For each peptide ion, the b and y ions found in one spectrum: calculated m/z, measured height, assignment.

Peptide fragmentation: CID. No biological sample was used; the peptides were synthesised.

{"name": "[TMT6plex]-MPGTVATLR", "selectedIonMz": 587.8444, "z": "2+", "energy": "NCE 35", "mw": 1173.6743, "peaks": {"175.119": [3, "y1"], "230.648": [33, "y4 2+"], "361.211": [42, "b1"], "460.288": [1, "y4"], "515.285": [1, "b3"], "559.356": [1, "y5"], "616.333": [5, "b4"], "715.401": [8, "b5"], "717.425": [3, "y7"], "786.438": [10, "b6"], "814.478": [100, "y8"], "887.486": [9, "b7"], "1000.570": [5, "b8"]}}

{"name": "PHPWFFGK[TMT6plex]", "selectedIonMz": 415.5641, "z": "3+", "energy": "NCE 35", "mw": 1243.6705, "peaks": {"188.642": [1, "y1 2+"], "217.152": [8, "y2 2+"], "235.119": [4, "b2"], "290.686": [58, "y3 2+"], "333.163": [11, "b5 2+"], "364.221": [6, "y4 2+"], "376.276": [19, "y1"], "433.297": [100, "y2"], "435.208": [18, "b7 2+"], "505.787": [7, "y6 2+"], "518.251": [6, "b4"], "574.316": [2, "y7 2+"], "580.366": [17, "y3"], "665.319": [42, "b5"], "812.388": [3, "b6"]}}

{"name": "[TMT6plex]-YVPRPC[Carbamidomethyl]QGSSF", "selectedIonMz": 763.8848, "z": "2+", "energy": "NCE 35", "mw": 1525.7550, "peaks": {"253.118": [3, "y2"], "393.234": [62, "b1"], "492.302": [71, "b2"], "565.803": [5, "b7 2+"], "589.355": [3, "b3"], "745.456": [27, "b4"], "782.314": [20, "y7"], "842.509": [1, "b5"], "938.415": [4, "y8"], "1002.539": [3, "b6"], "1035.468": [100, "y9"], "1130.598": [3, "b7"], "1134.536": [41, "y10"], "1187.619": [3, "b8"], "1274.651": [3, "b9"]}}

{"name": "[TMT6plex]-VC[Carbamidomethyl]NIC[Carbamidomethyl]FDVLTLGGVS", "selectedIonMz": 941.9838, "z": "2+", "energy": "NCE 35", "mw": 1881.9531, "peaks": {"533.293": [25, "y6"], "646.377": [25, "y7"], "716.396": [50, "b4"], "876.427": [25, "b5"], "1138.522": [25, "b7"], "1237.591": [75, "b8"], "1350.675": [100, "b9"], "1451.722": [50, "b10"]}}

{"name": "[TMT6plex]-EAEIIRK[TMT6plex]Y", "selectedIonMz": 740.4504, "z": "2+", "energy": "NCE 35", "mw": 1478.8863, "peaks": {"359.213": [17, "b1"], "404.766": [1, "y4 2+"], "430.250": [8, "b2"], "461.308": [15, "y5 2+"], "471.285": [4, "b6 2+"], "525.829": [1, "y6 2+"], "539.339": [28, "y2"], "559.292": [53, "b3"], "561.348": [100, "y7 2+"], "649.913": [64, "b7 2+"], "672.377": [16, "b4"], "695.440": [14, "y3"], "785.461": [11, "b5"], "808.524": [8, "y4"], "921.608": [22, "y5"], "941.562": [13, "b6"], "1050.651": [11, "y6"], "1121.688": [23, "y7"]}}

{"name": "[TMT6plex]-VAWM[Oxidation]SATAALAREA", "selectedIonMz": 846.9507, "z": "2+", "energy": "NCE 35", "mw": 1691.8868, "peaks": {"329.239": [20, "b1"], "375.199": [3, "y3"], "400.276": [21, "b2"], "401.725": [5, "y8 2+"], "437.243": [2, "y9 2+"], "446.236": [7, "y4"], "480.759": [1, "y10 2+"], "554.277": [1, "y11 2+"], "559.320": [12, "y5"], "586.355": [19, "b3"], "630.357": [8, "y6"], "647.316": [2, "y12 2+"], "682.835": [4, "y13 2+"], "701.394": [12, "y7"], "733.390": [7, "b4"], "737.906": [23, "b12 2+"], "802.442": [100, "y8"], "820.422": [11, "b5"], "873.479": [9, "y9"], "891.460": [4, "b6"], "960.511": [15, "y10"], "992.507": [6, "b7"], "1063.544": [4, "b8"], "1107.546": [6, "y11"], "1134.582": [7, "b9"], "1247.666": [6, "b10"], "1293.626": [7, "y12"], "1318.703": [3, "b11"], "1364.663": [13, "y13"], "1474.804": [5, "b12"]}}

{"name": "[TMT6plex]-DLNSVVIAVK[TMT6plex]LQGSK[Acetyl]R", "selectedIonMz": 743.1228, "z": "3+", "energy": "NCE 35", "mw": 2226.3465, "peaks": {"309.172": [2, "y5 2+"], "345.224": [48, "y2"], "432.257": [9, "y3"], "458.281": [12, "b2"], "489.278": [51, "y4"], "544.343": [21, "y7 2+"], "572.324": [52, "b3"], "593.877": [38, "y8 2+"], "617.337": [32, "y5"], "629.396": [73, "y9 2+"], "659.356": [57, "b4"], "685.938": [55, "y10 2+"], "730.421": [48, "y6"], "735.472": [31, "y11 2+"], "749.474": [52, "b10 2+"], "758.425": [52, "b5"], "785.006": [28, "y12 2+"], "806.016": [66, "b11 2+"], "828.522": [39, "y13 2+"], "857.493": [82, "b6"], "870.045": [100, "b12 2+"], "885.544": [21, "y14 2+"], "898.556": [26, "b13 2+"], "942.086": [69, "y15 2+"], "970.577": [32, "b7"], "1027.125": [97, "b15 2+"], "1041.614": [26, "b8"], "1087.678": [27, "y7"], "1140.683": [14, "b9"], "1186.747": [20, "y8"], "1257.784": [38, "y9"], "1370.868": [11, "y10"], "1469.937": [4, "y11"], "1497.940": [3, "b10"]}}

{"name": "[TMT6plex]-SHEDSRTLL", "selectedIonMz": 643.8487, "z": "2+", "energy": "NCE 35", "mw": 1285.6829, "peaks": {"317.202": [4, "b1"], "454.261": [5, "b2"], "471.236": [10, "b6 2+"], "485.751": [1, "y8 2+"], "521.759": [6, "b7 2+"], "578.301": [16, "b8 2+"], "583.304": [7, "b3"], "589.367": [100, "y5"], "698.331": [97, "b4"], "704.394": [6, "y6"], "785.363": [1, "b5"], "833.436": [3, "y7"], "970.495": [4, "y8"]}}

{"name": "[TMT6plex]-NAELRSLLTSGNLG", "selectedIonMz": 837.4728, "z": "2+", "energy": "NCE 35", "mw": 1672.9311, "peaks": {"344.213": [3, "b1"], "415.250": [4, "b2"], "507.301": [1, "b7 2+"], "544.293": [11, "b3"], "548.267": [1, "y6"], "563.843": [3, "b8 2+"], "614.367": [7, "b9 2+"], "657.377": [11, "b4"], "661.352": [2, "y7"], "686.393": [8, "b11 2+"], "743.415": [100, "b12 2+"], "799.957": [36, "b13 2+"], "813.478": [8, "b5"], "900.510": [1, "b6"], "1013.594": [4, "b7"], "1017.569": [2, "y10"], "1126.678": [8, "b8"], "1130.653": [16, "y11"], "1227.726": [3, "b9"], "1259.695": [5, "y12"], "1314.758": [2, "b10"], "1330.733": [6, "y13"], "1371.779": [2, "b11"], "1485.822": [2, "b12"]}}